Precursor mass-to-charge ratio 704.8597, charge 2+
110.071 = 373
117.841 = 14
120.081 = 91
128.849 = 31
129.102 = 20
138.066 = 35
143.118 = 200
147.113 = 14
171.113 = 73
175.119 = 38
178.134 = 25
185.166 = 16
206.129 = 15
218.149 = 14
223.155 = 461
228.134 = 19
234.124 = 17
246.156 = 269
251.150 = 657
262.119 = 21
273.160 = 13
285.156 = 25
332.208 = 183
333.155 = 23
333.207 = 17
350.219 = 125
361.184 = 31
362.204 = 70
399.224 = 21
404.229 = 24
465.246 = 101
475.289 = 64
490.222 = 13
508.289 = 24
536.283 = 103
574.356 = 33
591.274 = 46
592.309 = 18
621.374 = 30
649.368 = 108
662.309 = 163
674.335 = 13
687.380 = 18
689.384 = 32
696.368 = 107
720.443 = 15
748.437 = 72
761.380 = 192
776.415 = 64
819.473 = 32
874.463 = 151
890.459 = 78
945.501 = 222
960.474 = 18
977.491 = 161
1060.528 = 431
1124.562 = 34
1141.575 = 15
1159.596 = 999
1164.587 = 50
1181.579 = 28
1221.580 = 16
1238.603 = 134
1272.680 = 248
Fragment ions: 147.113 -> y1, 218.149 -> y2, 362.204 -> y4, 475.289 -> y5, 574.356 -> y6, 689.384 -> y7, 776.415 -> y8, 890.459 -> y9, 977.491 -> y10, 1124.562 -> y11, 1181.579 -> y12, 1238.603 -> y13, 171.113 -> b2, 228.134 -> b3, 285.156 -> b4, 129.102 -> y1-H2O, 1221.580 -> y13-NH3, 143.118 -> a2, 120.081 -> F immonium
Likeliest peptide: AVGGFSNSDVLGSAK
Assignment confidence: 0.99
Modified residues: none; Molecular formula: C60H97N17O22; Calculated mass: 1407.6994 Da; Error: +3.9 ppm; Share of listed intensity explained: 17%; Cleavages seen: 12 of 14; Taxon: Cellulophaga lytica; Residues the ladder does not order: A1-V2, G12-S13

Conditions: The study's record names Cellulophaga lytica and Pseudosulfitobacter pseudonitzschiae. The proteins underwent trypsin digestion. Peptides were fragmented with HCD and the spectra were recorded on Orbitrap Exploris 480.